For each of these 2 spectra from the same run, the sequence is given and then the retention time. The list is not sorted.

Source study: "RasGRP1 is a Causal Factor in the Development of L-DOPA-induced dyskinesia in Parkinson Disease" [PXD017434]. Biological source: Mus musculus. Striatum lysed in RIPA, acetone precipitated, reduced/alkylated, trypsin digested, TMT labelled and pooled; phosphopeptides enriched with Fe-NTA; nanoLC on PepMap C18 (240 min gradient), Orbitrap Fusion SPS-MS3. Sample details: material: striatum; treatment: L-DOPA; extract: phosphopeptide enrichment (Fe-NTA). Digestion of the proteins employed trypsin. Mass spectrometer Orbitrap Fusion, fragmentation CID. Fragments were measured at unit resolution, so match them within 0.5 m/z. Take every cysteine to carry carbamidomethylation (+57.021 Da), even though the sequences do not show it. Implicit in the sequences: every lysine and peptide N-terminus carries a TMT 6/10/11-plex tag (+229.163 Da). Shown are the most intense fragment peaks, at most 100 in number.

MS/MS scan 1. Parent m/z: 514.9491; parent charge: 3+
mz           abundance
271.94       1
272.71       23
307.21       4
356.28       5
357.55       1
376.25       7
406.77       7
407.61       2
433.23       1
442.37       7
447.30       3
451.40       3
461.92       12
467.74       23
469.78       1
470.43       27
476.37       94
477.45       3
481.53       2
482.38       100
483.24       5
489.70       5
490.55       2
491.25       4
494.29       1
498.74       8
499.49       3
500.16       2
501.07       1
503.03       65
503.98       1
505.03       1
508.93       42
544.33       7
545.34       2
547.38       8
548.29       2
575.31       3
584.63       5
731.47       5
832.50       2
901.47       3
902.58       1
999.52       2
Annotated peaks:
376.25: y1
447.30: y2
544.33: y3
272.71: y3^2+
356.28: y4^2+
406.77: y5^2+
498.74: y7^2+
547.38: b3
731.47: b5
832.50: b6
999.52: b7
307.21: y4-98^2+
901.47: b7-98
451.40: b7-98^2+
491.25: b7-18^2+
575.31: b9-18^2+
482.38: parent-98^3+
508.93: parent-18^3+
545.34: y3 M+1
548.29: b3 M+1
902.58: b7-98 M+1
Proposed peptide: IGFPSTS[Phospho]PAK
How sure: firm
Recorded at 118.0 min

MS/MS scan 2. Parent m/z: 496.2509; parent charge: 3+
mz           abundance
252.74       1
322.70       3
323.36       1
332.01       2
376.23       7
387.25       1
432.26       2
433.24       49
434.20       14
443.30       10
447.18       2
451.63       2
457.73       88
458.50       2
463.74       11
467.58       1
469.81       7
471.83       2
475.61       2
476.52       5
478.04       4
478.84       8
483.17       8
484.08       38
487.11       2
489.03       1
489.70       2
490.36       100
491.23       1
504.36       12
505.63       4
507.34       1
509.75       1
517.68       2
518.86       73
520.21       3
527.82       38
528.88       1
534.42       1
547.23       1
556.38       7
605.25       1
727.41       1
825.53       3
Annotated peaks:
376.23: y1
433.24: y2
504.36: y3
332.01: y5^2+
825.53: b5
527.82: b8^2+
556.38: b9^2+
322.70: y5-18^2+
727.41: b5-98
443.30: b7-98^2+
483.17: b7-18^2+
478.84: b8-98^2+
518.86: b8-18^2+
463.74: parent-98^3+
490.36: parent-18^3+
434.20: y2 M+1
Proposed peptide: APS[Phospho]MEGTAGK
How sure: good
Also possible: APSMEGT[Phospho]AGK, speculative
Recorded at 68.5 min